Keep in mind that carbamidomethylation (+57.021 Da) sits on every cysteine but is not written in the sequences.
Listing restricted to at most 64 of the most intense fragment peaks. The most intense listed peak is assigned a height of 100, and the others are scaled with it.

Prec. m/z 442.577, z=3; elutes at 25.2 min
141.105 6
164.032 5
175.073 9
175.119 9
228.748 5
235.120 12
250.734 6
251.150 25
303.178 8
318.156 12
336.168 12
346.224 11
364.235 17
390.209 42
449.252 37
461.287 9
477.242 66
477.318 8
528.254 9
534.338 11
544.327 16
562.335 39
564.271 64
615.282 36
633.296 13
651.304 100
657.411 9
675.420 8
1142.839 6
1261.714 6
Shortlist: {"TPHLILSSSSQR": 0.99}
PTMs: none | Theoretical neutral mass: 1324.7099 Da | Backbone bonds with an ion: 9 of 11 | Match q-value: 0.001 | Taxon: Rattus norvegicus | Stretches of unproven order: T1-H3
Fragment annotation: {"175.073": "int(SS)", "175.119": "y1", "235.120": "int(PH)", "251.150": "int(HL)", "303.178": "y2", "318.156": "b3-H2O", "336.168": "b3", "364.235": "int(HLI)", "390.209": "y3", "449.252": "b4", "461.287": "int(PHLI)", "477.242": "y4", "477.318": "int(HLIL)", "534.338": "a5", "544.327": "b5-H2O", "562.335": "b5", "564.271": "y5", "633.296": "y6-H2O", "651.304": "y6", "657.411": "b6-H2O", "675.420": "b6"}

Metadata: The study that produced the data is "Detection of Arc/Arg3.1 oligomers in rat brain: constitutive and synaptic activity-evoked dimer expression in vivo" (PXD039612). Organism: Rattus norvegicus. The proteins were cleaved with trypsin. Acquisition: HCD on Orbitrap Exploris 480.